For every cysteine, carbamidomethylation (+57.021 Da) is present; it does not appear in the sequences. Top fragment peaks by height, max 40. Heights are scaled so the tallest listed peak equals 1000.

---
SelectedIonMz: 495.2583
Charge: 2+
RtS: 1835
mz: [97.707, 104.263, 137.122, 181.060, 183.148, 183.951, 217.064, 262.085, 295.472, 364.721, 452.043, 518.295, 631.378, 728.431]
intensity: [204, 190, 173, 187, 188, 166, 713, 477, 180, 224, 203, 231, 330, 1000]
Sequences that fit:
  M[Oxidation]NPITLER - 0.90
Modified residues: oxidation on M1
Elemental formula: C41H72N12O14S
Theoretical neutral mass: 988.5012 Da
Intensity explained: 51%
Cleavages seen: 3 of 7
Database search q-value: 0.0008
Measured neutral mass: 988.502 Da
Order taken from the database: M1-N2, T5-R8
What each peak is: b2 at 262.085, y6²⁺ at 364.721, y4 at 518.295, y5 at 631.378, y6 at 728.431

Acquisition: The study covers Pseudomonas aeruginosa and Achromobacter xylosoxidans. The protease used was trypsin. The instrument was Q Exactive HF.